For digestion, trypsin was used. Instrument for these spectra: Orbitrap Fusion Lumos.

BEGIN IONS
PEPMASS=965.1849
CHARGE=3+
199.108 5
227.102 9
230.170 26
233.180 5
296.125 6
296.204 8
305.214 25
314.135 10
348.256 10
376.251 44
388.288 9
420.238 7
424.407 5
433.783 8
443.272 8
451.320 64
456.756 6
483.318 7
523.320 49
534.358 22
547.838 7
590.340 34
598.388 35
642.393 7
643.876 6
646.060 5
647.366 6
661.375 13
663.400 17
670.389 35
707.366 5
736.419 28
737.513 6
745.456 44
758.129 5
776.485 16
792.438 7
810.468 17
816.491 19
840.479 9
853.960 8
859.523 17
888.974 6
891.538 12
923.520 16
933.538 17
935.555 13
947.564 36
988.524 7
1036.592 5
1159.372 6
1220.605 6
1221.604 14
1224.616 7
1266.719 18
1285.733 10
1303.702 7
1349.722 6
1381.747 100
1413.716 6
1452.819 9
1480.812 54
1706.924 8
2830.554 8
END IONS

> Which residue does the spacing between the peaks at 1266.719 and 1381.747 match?
The interval measures 115.028 and matches aspartate (D), residue mass 115.027.

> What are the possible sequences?
[+304.2071]-K[+304.2071]EVEGDDVPESIM[+15.9949]LEM[+15.9949]K[+304.2071]
Conf.: 99%
Next best: none

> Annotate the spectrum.
internal PES-H2O 296.125
whole tag 305.214
internal PES 314.135
b2++ 433.783
y1 451.320
b3++ 483.318
y2-CH4SO 534.358
b4++ 547.838
y3-CH4SO 663.400
y9++ 707.366
b1 737.513
y4-CH4SO 776.485
y4 840.479
b10++ 853.960
y5-CH4SO 923.520
b6 1266.719
y9-CH4SO 1349.722
b7 1381.747
y9 1413.716
a8 1452.819
b8 1480.812
b10 1706.924